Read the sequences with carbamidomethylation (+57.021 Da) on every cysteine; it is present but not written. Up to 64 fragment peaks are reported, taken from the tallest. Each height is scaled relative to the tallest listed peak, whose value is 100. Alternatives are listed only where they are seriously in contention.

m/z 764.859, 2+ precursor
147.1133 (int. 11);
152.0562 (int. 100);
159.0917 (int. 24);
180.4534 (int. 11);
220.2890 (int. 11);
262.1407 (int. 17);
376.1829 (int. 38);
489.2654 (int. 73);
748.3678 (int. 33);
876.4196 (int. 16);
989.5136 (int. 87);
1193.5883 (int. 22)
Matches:
- DGYGFLQCVLNDK - high
PTMs: only the fixed ones
Theoretical neutral mass: 1527.7028 Da
Matched intensity: 67%
Bonds covered: 8 of 12
Taxon: Caenorhabditis elegans
Measured neutral mass: 1527.703 Da
Annotated peaks: 147.1133 -> y1, 262.1407 -> y2, 376.1829 -> y3, 489.2654 -> y4, 748.3678 -> y6, 876.4196 -> y7, 989.5136 -> y8, 1193.5883 -> y10

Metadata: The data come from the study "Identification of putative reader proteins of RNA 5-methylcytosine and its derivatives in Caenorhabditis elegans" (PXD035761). Origin (species): Caenorhabditis elegans. Sample conditions: material: whole worm lysate, RNA bait pulldown; time: gravid adult; medium: NGM plates with E. coli HB101. Digestion was done with trypsin. For these measurements the instrument was Q Exactive. Multiply charged fragments may be listed at their singly charged m/z, since the data were charge-deconvoluted.